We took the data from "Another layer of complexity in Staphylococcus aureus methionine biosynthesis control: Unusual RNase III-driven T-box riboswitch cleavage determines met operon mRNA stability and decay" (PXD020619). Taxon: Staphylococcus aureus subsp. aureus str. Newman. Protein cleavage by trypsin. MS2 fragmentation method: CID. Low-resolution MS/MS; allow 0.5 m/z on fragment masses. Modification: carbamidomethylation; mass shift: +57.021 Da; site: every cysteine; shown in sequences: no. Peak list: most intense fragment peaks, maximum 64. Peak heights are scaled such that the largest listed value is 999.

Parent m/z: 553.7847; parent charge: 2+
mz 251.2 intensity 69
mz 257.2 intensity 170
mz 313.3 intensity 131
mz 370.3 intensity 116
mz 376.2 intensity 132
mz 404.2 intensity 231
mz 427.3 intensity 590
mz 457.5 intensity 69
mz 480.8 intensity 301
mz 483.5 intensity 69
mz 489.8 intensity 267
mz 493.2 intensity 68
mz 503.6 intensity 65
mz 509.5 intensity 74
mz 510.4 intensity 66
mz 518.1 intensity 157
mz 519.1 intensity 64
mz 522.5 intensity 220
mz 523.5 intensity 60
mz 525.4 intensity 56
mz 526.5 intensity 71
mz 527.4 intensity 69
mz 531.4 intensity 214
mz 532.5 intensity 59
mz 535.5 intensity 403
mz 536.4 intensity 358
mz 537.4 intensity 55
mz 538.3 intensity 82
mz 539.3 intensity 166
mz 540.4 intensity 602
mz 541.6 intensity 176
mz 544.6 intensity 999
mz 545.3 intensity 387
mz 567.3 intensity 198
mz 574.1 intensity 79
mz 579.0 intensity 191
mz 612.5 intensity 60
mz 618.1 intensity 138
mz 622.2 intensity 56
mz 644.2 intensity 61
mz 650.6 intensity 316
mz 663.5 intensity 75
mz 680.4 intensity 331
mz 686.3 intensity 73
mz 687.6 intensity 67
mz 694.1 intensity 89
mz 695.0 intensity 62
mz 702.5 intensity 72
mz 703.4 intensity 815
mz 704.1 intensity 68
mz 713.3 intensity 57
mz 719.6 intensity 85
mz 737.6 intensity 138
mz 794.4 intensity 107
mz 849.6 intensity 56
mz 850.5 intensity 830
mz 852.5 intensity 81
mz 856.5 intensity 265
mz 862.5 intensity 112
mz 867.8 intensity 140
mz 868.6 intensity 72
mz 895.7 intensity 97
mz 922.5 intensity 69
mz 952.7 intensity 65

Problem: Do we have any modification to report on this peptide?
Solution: Yes. On the peptide: a heavy SILAC label on R9.

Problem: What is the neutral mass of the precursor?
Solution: Evaluating 2 × (m/z − 1.00728) gives 1105.555 Da.

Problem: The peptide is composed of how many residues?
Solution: 9 amino acid residues.

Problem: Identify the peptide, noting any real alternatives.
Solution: AGQFYINQR[Label:13C(6)15N(4)]
Estimated probability: 0.99
Other possibilities: nothing close

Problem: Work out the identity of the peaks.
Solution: {"257.2": "b3", "313.3": "y2", "376.2": "a4", "404.2": "b4", "427.3": "y3", "489.8": "y7++", "539.3": "a5", "540.4": "y4", "544.6": "prec-H2O++", "567.3": "b5", "680.4": "b6", "686.3": "y5-NH3", "703.4": "y5", "794.4": "b7", "850.5": "y6", "922.5": "b8"}

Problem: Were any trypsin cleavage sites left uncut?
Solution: No missed sites.

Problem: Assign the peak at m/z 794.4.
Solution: The ion observed at m/z 794.4 is b7. It represents the first 7 residues (AGQFYIN), charge 1+.

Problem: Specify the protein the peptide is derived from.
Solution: Small ribosomal subunit protein uS2 (rpsB, A6QGF6), residues 87 to 95.

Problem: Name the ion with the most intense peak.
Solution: For m/z 544.6, the assignment is prec-H2O++: the whole peptide after loss of water.